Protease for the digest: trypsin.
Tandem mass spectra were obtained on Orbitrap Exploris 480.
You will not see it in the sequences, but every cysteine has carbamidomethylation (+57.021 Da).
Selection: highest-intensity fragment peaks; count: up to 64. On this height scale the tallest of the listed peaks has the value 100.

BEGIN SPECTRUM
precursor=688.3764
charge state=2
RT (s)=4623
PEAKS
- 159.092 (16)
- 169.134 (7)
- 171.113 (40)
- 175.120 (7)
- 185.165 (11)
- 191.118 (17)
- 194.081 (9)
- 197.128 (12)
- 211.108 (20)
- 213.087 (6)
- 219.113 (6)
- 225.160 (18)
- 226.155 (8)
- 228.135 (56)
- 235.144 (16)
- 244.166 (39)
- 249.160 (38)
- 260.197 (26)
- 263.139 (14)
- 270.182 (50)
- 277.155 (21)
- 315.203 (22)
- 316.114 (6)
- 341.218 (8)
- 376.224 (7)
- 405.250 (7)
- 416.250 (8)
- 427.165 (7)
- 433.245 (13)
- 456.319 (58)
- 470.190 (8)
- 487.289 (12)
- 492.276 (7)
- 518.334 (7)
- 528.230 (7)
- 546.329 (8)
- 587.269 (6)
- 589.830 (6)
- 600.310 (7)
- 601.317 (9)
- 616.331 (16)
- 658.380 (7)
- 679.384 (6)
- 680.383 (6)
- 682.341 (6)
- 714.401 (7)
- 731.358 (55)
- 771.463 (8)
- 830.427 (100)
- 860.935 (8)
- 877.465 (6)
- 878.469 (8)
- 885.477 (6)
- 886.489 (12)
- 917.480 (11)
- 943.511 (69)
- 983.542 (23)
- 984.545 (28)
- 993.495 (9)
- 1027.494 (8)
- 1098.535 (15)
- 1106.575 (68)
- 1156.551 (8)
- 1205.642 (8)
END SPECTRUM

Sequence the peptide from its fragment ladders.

At charge 2+, a precursor m/z of 688.3764 gives a neutral mass of 1374.738 Da.

y series (read from the C-terminus; start 19.018, water plus a proton):
y2 244.166: +225.148 = possibly K + P
y3 315.203: +71.037 = A
y4 416.250: +101.047 = T
y5 487.289: +71.039 = A
y6 616.331: +129.042 = E
y7 731.358: +115.027 = D
y8 830.427: +99.069 = V
y9 943.511: +113.084 = L/I
y10 1106.575: +163.064 = Y
y11 1205.642: +99.067 = V
Spacing between the final y ion and MH+: 170.10 = possibly A + V, or G + L/I

b ions, from the N-terminus, starting at a proton (1.007):
b2 171.113: +170.106 = possibly A + V, or G + L/I
b3 270.182: +99.069 = V
b4 433.245: +163.063 = Y
b5 546.329: +113.084 = L/I

These steps get as far as [gap 170.106]VYLVDEATA[gap 225.148], leaving the gaps open. Mass does not tell L from I, so L stands for either.

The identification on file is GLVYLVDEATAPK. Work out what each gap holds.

170.106: GL, 170.106 by calculation
225.148: PK, 225.148 by calculation
Its calculated mass is 1374.739 Da, and the precursor gives 1374.738.

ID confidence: high
Ion assignments:
m/z 171.113: b(2)
m/z 226.155: y(2)-H2O
m/z 235.144: int VY-CO
m/z 244.166: y(2)
m/z 249.160: int YL-CO
m/z 263.139: int VY
m/z 270.182: b(3)
m/z 277.155: int YL
m/z 315.203: y(3)
m/z 316.114: int DEA
m/z 376.224: int LVY
m/z 405.250: a(4)
m/z 416.250: y(4)
m/z 433.245: b(4)
m/z 487.289: y(5)
m/z 518.334: a(5)
m/z 546.329: b(5)
m/z 616.331: y(6)
m/z 731.358: y(7)
m/z 830.427: y(8)
m/z 943.511: y(9)
m/z 1106.575: y(10)
m/z 1205.642: y(11)